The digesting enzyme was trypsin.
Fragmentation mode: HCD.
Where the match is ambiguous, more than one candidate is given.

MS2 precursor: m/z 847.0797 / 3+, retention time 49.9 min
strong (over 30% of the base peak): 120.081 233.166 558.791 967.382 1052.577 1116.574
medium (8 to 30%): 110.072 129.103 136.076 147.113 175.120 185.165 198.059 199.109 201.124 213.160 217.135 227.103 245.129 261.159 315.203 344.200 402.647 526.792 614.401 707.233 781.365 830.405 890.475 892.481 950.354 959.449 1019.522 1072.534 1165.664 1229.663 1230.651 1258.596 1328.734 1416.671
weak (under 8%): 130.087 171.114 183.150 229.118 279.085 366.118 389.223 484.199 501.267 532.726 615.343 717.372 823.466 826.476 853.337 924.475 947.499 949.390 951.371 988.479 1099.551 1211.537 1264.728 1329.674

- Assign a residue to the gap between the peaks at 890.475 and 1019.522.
  The separation is 129.047, consistent with glutamate (E) at residue mass 129.043.

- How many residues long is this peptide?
  It contains 21 residues.

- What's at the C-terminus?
  K = lysine.

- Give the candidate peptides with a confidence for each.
  FLQM[+15.9949]SDDNPFVIPEM[+15.9949]EPTLRK [99%]

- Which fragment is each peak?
  y9 (1116.574), y9-64 (1052.577), b8 (967.382), imm(F) (120.081), y9^2+ (558.791), a2 (233.166), y1-18 (129.103), y10 (1229.663), y5 (614.401), y10-64 (1165.664), b8-17 (950.354), y9-64^2+ (526.792), internal PF-28 (217.135), y1 (147.113), y7 (890.475), internal PFV (344.200), internal PT (199.109), internal VI-28 (185.165), internal PE (227.103), b2 (261.159), internal PF (245.129), y8 (1019.522), y11 (1328.734), internal VI (213.160), b3 (389.223), b7 (853.337), y10^2+ (615.343), internal PT-28 (171.114), y7-64 (826.476), y8-18^2+ (501.267), y1-17 (130.087), y11-64 (1264.728), b8-18 (949.390), y9-17 (1099.551)

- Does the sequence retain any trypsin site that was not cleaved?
  Number missed: 1, directly after R20.

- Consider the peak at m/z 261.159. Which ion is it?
  The ion b2 accounts for m/z 261.159: the first 2 residues (FL), charge 1+.

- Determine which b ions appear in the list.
  b2, b3, b7 and b8.

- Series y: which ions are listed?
  y1, y5, y7, y8, y9, y10 and y11.